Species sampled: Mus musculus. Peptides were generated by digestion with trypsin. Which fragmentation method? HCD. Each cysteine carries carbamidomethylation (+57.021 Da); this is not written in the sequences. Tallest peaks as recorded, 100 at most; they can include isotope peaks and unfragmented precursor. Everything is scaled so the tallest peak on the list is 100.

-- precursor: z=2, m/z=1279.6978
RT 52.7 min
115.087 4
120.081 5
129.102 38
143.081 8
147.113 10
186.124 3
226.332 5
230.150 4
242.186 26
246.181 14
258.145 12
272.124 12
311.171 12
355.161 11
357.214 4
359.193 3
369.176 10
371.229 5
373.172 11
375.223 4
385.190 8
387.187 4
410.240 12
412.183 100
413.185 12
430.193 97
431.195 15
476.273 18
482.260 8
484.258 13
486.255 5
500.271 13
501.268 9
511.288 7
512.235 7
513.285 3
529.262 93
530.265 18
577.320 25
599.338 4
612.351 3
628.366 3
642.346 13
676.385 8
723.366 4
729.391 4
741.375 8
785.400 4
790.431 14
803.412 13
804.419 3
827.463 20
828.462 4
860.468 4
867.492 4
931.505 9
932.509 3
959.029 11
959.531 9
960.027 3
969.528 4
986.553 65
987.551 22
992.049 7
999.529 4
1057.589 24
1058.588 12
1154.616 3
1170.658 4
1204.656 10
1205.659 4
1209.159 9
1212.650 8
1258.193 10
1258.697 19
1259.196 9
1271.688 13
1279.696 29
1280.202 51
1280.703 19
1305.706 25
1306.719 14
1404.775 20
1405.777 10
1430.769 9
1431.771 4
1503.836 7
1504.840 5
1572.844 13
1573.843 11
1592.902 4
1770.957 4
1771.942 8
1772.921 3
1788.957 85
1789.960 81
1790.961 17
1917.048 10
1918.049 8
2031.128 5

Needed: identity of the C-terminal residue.
K, that is, lysine.

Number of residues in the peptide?
24 residues.

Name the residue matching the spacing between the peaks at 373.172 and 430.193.
That is a gap of 57.021, so it matches glycine (G) (residue mass 57.021).

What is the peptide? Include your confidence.
(+43.01)-VETGVLKPGMVVTFAPVNVTTEVK
Match confidence: 90%
Lower-ranked matches: none found

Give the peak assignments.
115.09 = a1, 120.08 = immonium F, 129.10 = y1-18, 143.08 = b1, 147.11 = y1, 242.19 = internal LK, 246.18 = y2, 258.15 = internal TGV, 272.12 = b2, 311.17 = internal PVN, 355.16 = b3-18, 357.21 = y3-18, 371.23 = internal TGVL, 373.17 = b3, 375.22 = y3, 385.19 = internal PGMV, 387.19 = internal ETGV, 410.24 = internal PVNV, 412.18 = b4-18, 413.19 = b4-18 iso1, 430.19 = b4, 431.20 = b4 iso1, 476.27 = y4, 484.26 = internal PGMVV, 501.27 = a5, 511.29 = internal PVNVT, 529.26 = b5, 530.27 = b5 iso1, 577.32 = y5, 642.35 = b6, 676.39 = y6, 790.43 = y7, 867.49 = b8, 959.03 = y18^2, 959.53 = y18^2 iso1, 960.03 = y18^2 iso2, 969.53 = y9-17, 986.55 = y9, 987.55 = y9 iso1, 1057.59 = y10, 1058.59 = y10 iso1, 1154.62 = b11, 1204.66 = y11, 1205.66 = y11 iso1, 1279.70 = p^2, 1280.20 = p^2 iso1, 1280.70 = p^2 iso2, 1305.71 = y12, 1306.72 = y12 iso1, 1404.78 = y13, 1405.78 = y13 iso1, 1503.84 = y14, 1504.84 = y14 iso1, 1572.84 = b15, 1573.84 = b15 iso1, 1770.96 = y17-18, 1771.94 = y17-17, 1788.96 = y17, 1789.96 = y17 iso1, 1790.96 = y17 iso2, 1917.05 = y18, 1918.05 = y18 iso1

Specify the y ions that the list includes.
y1, y2, y3, y4, y5, y6, y7, y9, y10, y11, y12, y13, y14, y17 and y18.